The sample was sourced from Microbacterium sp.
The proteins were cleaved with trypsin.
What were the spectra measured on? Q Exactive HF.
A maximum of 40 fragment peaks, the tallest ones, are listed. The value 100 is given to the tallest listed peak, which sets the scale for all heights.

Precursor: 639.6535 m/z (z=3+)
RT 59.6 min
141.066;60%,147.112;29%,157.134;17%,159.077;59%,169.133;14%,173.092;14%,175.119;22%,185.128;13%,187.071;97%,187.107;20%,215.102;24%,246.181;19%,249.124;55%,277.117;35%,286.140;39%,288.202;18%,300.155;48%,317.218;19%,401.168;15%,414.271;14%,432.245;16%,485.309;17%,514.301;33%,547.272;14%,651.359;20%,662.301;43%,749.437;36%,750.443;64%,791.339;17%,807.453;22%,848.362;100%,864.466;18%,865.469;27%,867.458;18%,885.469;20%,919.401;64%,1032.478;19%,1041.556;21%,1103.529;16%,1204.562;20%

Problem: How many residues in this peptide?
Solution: Residues: 19.

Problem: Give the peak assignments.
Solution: 147.112 [y1 +K]; 246.181 [y2 +V]; 317.218 [y3 +A]; 432.245 [y4 +D]; 547.272 [y5 +D]; 662.301 [y6 +D]; 791.339 [y7 +E]; 848.362 [y8 +G]; 919.401 [y9 +A]; 1032.478 [y10 +L]; 1103.529 [y11 +A]; 1204.562 [y12 +T]; 187.071 [b2 +AD]; 286.140 [b3 +V]; 401.168 [b4 +D]; 885.469 [b9]; 867.458 [b9-18]; 159.077 [a2]; 157.134 [internal AL-28]; 173.092 [internal TA]; 185.128 [internal AL]; 187.107 [internal DV-28]; 215.102 [internal DV]; 300.155 [internal DAL]; 414.271 [internal ALKT]

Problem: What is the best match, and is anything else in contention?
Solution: ADVDALKTALAGEDDDAVK - 99%

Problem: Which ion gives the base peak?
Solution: m/z 848.362 is identified as y8, representing the last 8 residues (GEDDDAVK), charge 1+.